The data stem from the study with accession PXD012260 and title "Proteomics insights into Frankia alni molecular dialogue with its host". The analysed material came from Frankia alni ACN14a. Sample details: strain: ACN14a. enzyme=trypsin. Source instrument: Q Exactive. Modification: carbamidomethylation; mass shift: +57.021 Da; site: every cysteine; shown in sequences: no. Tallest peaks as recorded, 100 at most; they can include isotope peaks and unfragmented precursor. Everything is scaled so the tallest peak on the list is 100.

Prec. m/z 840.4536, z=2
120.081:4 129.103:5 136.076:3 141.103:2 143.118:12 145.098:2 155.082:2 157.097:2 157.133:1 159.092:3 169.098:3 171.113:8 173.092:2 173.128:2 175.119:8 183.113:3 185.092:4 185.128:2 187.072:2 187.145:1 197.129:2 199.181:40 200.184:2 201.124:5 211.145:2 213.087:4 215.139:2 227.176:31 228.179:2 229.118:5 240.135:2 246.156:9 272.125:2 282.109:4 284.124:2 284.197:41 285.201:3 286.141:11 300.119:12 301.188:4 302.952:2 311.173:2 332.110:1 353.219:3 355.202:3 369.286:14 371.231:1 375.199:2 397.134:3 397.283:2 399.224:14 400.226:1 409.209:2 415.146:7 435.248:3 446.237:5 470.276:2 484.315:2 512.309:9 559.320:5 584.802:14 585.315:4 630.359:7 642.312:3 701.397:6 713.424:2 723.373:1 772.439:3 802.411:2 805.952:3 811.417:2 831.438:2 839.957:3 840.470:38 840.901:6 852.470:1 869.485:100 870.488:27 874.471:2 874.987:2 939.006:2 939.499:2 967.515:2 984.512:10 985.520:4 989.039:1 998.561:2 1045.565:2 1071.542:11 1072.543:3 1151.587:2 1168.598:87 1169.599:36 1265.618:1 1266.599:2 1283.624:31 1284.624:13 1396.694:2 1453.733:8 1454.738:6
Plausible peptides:
  LLGIDPSDPAAALAEAR | 0.99
Modifications: none; Monoisotopic mass: 1678.8890 Da; Mass error: +2.2 ppm; Matched intensity: 83%; Cleavages seen: 15 of 16; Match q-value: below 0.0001; Protein's organism: Frankia alni; Neutral mass: 1678.893 Da; Order taken from the database: none
Fragment matches: PA-CO internal 141.103 | LG-CO internal 143.118 | PS-CO internal 157.097 | AL-CO internal 157.133 | PA internal 169.098 | LG internal 171.113 | y1 175.119 | PS internal 185.092 | AL internal 185.128 | a2 199.181 | a2 iso1 200.184 | ID-CO internal 201.124 | DP internal 213.087 | b2 227.176 | b2 iso1 228.179 | ID internal 229.118 | PAA internal 240.135 | y2 246.156 | AEA internal 272.125 | DPS-H2O internal 282.109 | DPA internal 284.124 | b3 284.197 | b3 iso1 285.201 | GID internal 286.141 | DPS internal 300.119 | PAAA internal 311.173 | a4 369.286 | y3 375.199 | b4 397.283 | LGID internal 399.224 | LGID internal iso1 400.226 | DPSD internal 415.146 | y9^2 435.248 | y4 446.237 | a5 484.315 | b5 512.309 | y5 559.320 | y12^2 584.802 | y6 630.359 | y13^2 642.312 | y7 701.397 | y8 772.439 | b8 811.417 | y9 869.485 | y9 iso1 870.488 | y10 984.512 | y10 iso1 985.520 | y11 1071.542 | y11 iso1 1072.543 | y12 1168.598 | y12 iso1 1169.599 | y13-H2O 1265.618 | y13-NH3 1266.599 | y13 1283.624 | y13 iso1 1284.624 | y15 1453.733 | y15 iso1 1454.738